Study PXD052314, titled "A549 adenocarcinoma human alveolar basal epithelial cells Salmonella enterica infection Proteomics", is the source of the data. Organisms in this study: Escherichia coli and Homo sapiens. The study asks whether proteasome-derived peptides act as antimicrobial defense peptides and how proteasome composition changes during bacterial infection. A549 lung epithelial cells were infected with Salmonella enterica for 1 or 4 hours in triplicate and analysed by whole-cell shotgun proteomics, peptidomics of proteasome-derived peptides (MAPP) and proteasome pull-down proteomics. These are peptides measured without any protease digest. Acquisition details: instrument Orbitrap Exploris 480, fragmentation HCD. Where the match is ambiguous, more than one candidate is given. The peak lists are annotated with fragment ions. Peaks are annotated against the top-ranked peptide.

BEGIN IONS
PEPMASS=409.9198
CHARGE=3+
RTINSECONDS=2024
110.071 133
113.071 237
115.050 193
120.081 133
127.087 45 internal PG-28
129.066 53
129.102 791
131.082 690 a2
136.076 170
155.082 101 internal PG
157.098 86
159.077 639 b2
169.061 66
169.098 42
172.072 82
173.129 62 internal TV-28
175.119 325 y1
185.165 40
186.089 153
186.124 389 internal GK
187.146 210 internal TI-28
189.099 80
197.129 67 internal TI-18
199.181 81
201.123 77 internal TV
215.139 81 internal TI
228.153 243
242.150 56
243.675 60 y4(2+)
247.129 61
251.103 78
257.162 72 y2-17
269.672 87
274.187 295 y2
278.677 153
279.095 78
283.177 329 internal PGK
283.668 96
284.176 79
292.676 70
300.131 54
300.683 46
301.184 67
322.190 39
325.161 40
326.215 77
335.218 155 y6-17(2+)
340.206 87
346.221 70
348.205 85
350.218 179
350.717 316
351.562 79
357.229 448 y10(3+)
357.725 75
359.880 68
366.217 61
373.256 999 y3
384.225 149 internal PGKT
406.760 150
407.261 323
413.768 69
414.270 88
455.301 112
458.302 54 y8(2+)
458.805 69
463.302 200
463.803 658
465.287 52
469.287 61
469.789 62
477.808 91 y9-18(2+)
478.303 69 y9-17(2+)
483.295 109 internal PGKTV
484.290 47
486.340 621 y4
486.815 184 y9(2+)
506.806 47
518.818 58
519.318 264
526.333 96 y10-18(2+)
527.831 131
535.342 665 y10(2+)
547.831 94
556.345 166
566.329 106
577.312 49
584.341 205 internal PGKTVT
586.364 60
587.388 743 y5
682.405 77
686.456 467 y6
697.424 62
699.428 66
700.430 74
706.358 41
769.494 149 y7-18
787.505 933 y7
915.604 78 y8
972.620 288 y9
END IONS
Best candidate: ASPGKTVTIVVR
Match probability: 99%
Close rivals: none found
Modified residues: none
Chemical formula: C54H98N16O16
Monoisotopic mass: 1226.7347 Da
Precursor error: +2.4 ppm
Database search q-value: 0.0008
Precursor neutral mass: 1226.738 Da
Residues the ladder does not order: A1-S2